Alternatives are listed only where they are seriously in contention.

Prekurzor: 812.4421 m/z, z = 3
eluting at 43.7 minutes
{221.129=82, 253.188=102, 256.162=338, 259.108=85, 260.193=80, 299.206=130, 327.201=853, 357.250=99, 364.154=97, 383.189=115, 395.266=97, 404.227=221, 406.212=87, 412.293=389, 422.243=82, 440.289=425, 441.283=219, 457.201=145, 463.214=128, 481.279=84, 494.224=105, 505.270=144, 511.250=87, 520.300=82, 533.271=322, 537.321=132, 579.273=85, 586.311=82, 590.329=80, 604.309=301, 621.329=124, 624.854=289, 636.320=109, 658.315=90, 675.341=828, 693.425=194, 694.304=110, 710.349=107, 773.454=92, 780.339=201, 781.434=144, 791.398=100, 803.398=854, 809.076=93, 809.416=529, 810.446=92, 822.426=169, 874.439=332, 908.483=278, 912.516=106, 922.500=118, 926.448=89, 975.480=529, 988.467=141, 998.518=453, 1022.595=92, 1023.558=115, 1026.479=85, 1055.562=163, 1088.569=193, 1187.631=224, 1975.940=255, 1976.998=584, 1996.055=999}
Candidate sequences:
1. ALAALPGVEQAQVVLTAQAAEGATR | very high
Modifications: none
Formula: C105H179N31O35
Intensity explained: 57%
Bond coverage: 13 of 24
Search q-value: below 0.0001
From protein: Iron-sulfur cluster carrier protein (CCNA_02180, A0A0H3CBE0)
Organism: Caulobacter vibrioides
Order taken from the database: A1-A3, P6-V8, E9-V13, G22-R25
Explained peaks:
{221.129=82 [n/a], 253.188=102 [n/a], 256.162=338 [b3], 259.108=85 [n/a], 260.193=80 [n/a], 299.206=130 [a4], 327.201=853 [b4], 357.250=99 [n/a], 364.154=97 [n/a], 383.189=115 [int. PGVE], 395.266=97 [n/a], 404.227=221 [y4], 406.212=87 [n/a], 412.293=389 [a5], 422.243=82 [n/a], 440.289=425 [b5], 441.283=219 [n/a], 457.201=145 [int. EQAQ], 463.214=128 [n/a], 481.279=84 [n/a], 494.224=105 [n/a], 505.270=144 [n/a], 511.250=87 [int. PGVEQ], 520.300=82 [n/a], 533.271=322 [y5], 537.321=132 [n/a], 579.273=85 [n/a], 586.311=82 [n/a], 590.329=80 [n/a], 604.309=301 [y6], 621.329=124 [n/a], 624.854=289 [n/a], 636.320=109 [n/a], 658.315=90 [y7-NH3], 675.341=828 [y7], 693.425=194 [b8], 694.304=110 [n/a], 710.349=107 [n/a], 773.454=92 [n/a], 780.339=201 [n/a], 781.434=144 [n/a], 791.398=100 [n/a], 803.398=854 [y8], 809.076=93 [n/a], 809.416=529 [n/a], 810.446=92 [n/a], 822.426=169 [n/a], 874.439=332 [y9], 908.483=278 [n/a], 912.516=106 [n/a], 922.500=118 [n/a], 926.448=89 [n/a], 975.480=529 [y10], 988.467=141 [n/a], 998.518=453 [y20++], 1022.595=92 [n/a], 1023.558=115 [n/a], 1026.479=85 [n/a], 1055.562=163 [n/a], 1088.569=193 [y11], 1187.631=224 [y12], 1975.940=255 [n/a], 1976.998=584 [n/a], 1996.055=999 [y20]}

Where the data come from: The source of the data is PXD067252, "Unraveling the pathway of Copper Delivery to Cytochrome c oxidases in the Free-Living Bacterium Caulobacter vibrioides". In terms of species, the sample is from Caulobacter vibrioides NA1000. Sample details: strain: NA1000; material: whole cells. Digestion was done with trypsin. MS used: timsTOF Pro.